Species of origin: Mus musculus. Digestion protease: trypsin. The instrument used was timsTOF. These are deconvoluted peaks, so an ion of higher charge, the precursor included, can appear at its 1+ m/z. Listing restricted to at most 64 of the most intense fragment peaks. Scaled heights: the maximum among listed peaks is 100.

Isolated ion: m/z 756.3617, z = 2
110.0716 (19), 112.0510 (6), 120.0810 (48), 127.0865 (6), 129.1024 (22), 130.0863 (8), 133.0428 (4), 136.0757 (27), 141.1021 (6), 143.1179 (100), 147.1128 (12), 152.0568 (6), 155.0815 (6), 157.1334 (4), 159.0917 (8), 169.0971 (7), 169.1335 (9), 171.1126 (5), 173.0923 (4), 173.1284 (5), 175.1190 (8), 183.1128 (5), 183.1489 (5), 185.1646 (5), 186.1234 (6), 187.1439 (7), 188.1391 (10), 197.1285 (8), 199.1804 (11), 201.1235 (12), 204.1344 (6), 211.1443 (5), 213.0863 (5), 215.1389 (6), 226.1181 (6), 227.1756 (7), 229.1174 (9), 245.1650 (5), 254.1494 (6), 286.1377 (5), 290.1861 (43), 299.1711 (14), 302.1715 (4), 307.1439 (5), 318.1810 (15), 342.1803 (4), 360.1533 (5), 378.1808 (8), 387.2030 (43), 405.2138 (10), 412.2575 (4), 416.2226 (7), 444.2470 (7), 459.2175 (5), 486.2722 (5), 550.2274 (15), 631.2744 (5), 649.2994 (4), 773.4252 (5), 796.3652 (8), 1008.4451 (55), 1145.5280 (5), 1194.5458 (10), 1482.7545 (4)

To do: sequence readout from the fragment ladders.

Precursor record: m/z 756.3617 | charge 2+ | neutral mass 1510.709 Da.

The y series goes from the C-terminus, and its starting value is water plus a proton (19.018):
y1 147.1128: +128.0950 = K
y2 307.1439: +160.0311 = C(+57.02)
y3 378.1808: +71.0369 = A
y5 550.2274: +172.0466 = perhaps D + G (order unknown)
y6 649.2994: +99.0720 = V
y7 796.3652: +147.0658 = F
y9 1008.4451: +212.0799 = perhaps D + P (order unknown)
y11 1194.5458: +186.1007 = perhaps S + V (order unknown)
The last y ion falls 317.17 short of MH+, which corresponds to residues left unassigned

Take a proton (1.007) as the start and read the b series from the N-terminus:
b1 171.1126: +170.1053 = L/I with the terminal +57.02
b2 318.1810: +147.0684 = F
b3 405.2138: +87.0328 = S

Given the precursor mass, the b ion at 405.2138 and the y ion at 1008.4451 break bonds that are 99.06 apart: V

What the steps support is (cam)-LFSV<gap 212.0799>FV<gap 172.0466>AC(cam)K; they leave the rest open. Mass does not tell L from I, so L stands for either.

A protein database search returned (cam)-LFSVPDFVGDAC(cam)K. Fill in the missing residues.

- PD: calculated 212.080, observed 212.0799
- GD: calculated 172.048, observed 172.0466
Total: 1510.713 Da calculated, 1510.709 Da from the precursor.

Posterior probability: 85%
Fragment matches: 120.0810: imm. F, 129.1024: y1-18, 130.0863: y1-17, 133.0428: imm. C(cam), 143.1179: a1, 147.1128: y1, 169.1335: VP-28 internal, 171.1126: b1, 197.1285: VP internal, 213.0863: PD internal, 290.1861: a2, 307.1439: y2, 318.1810: b2, 360.1533: PDF internal, 378.1808: y3, 387.2030: b3-18, 405.2138: b3, 486.2722: b4-18, 550.2274: y5, 631.2744: PDFVGD internal, 649.2994: y6, 796.3652: y7, 1008.4451: y9, 1194.5458: y11